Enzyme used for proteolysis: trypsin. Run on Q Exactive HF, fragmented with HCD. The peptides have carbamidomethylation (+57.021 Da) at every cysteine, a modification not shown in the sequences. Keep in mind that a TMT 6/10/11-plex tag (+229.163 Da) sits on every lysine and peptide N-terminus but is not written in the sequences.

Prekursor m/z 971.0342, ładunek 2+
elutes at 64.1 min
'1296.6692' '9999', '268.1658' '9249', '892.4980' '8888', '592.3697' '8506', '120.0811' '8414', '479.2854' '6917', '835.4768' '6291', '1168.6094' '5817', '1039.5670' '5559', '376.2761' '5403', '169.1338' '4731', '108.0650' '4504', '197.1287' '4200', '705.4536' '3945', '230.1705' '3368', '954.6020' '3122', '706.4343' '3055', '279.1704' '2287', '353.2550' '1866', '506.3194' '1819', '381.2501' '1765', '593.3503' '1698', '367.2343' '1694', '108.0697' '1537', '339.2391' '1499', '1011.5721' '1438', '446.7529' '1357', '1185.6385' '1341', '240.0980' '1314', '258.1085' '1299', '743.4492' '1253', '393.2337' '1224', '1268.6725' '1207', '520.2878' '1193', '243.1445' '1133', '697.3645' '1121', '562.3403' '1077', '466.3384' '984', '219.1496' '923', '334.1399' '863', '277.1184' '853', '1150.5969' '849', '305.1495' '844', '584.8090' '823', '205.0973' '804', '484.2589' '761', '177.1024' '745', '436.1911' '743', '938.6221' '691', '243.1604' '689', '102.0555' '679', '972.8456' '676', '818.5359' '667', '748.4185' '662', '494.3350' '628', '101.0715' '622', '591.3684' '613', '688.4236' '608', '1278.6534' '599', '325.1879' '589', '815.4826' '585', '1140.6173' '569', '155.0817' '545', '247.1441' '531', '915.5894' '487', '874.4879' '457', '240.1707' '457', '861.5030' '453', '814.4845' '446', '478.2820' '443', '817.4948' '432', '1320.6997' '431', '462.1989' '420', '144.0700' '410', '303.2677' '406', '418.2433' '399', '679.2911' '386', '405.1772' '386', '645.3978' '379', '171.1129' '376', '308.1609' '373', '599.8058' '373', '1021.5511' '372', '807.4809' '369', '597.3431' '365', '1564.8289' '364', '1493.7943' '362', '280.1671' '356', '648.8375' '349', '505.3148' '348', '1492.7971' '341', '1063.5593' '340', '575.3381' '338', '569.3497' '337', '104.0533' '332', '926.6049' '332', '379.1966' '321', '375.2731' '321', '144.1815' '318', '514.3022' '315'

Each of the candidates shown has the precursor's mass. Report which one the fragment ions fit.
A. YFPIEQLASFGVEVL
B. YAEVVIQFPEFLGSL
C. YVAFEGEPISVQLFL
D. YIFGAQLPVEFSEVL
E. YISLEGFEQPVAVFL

Answer: E

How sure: firm
Fragment ions:
- 1296.6692: b9
- 268.1658: internal-PVA
- 892.4980: b6
- 120.0811: Imm-F
- 835.4768: b5
- 1168.6094: b8
- 1039.5670: b7
- 230.1705: cleaved tag
- 706.4343: b4
- 279.1704: y2
- 506.3194: b2
- 593.3503: b3
- 367.2343: internal-PVAV
- 1011.5721: a7
- 393.2337: b1
- 1268.6725: a9
- 334.1399: internal-EGF
- 1150.5969: b8-H2O
- 102.0555: Imm-E
- 101.0715: Imm-Q
- 688.4236: b4-H2O
- 1278.6534: b9-H2O
- 325.1879: internal-QPV
- 1140.6173: a8
- 874.4879: b6-H2O
- 462.1989: internal-GFEQ
- 405.1772: internal-FEQ
- 645.3978: y6
- 1021.5511: b7-H2O
- 807.4809: a5
- 1493.7943: b11 M+1
- 1492.7971: b11
- 575.3381: b3-H2O
- 514.3022: internal-PVAVF